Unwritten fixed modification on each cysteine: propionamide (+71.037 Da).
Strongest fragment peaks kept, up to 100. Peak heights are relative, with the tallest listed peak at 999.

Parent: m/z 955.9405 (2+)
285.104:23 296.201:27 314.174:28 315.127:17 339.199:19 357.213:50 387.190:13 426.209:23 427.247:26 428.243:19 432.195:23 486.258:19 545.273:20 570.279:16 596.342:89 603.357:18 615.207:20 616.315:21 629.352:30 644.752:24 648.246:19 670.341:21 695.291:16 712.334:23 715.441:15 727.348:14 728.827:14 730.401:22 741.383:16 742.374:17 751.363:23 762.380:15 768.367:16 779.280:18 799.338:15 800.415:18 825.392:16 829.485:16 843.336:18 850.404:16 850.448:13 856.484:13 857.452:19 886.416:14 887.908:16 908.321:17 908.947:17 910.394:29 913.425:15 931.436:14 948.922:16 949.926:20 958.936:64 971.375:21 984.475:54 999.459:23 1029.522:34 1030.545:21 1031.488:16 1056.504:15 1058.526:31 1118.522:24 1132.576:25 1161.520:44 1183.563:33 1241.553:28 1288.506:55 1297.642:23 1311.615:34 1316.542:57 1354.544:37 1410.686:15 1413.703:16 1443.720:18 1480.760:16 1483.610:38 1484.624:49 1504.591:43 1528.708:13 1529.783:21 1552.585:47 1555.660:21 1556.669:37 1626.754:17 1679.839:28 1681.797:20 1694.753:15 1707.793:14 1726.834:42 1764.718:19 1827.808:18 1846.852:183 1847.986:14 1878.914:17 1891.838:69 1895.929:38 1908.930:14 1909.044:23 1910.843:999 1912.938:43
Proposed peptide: HM(ox)SEFMECNLNELVK [90%]
Modifications: oxidation on M2; Molecular formula: C80H127N21O27S3; Calculated monoisotopic mass: 1909.8372 Da; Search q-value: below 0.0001; Precursor neutral mass: 1909.866 Da; Order not shown by the fragments: H1-M2, S3-E4, L10-E12, L13-V14
Annotation: 285.104 = b2+ | 648.246 = b5+ | 715.441 = y6+ | 779.280 = b6+ | 829.485 = y7+ | 908.321 = b7+ | 1132.576 = y9+ | 1410.686 = y11+ | 1552.585 = b12+ | 1626.754 = y13+ | 1764.718 = b14+ | 1910.843 = prec+
Apparently also in the isolation window: MTQALALQAGSLEDGGPPR, 2+, precursor 956.49. Ions: 432.195 = b4+ | 545.273 = b5+ | 616.315 = b6+ | 857.452 = b8+ | 984.475 = y10+

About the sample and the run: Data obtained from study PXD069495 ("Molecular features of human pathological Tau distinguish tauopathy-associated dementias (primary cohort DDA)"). The sample originates from Homo sapiens. Recorded for this sample: material: cerebral cortex; clinical group: Alzheimer disease; extract: sarkosyl-insoluble fraction. The peptides result from digestion with trypsin. Acquisition instrument: timsTOF Pro.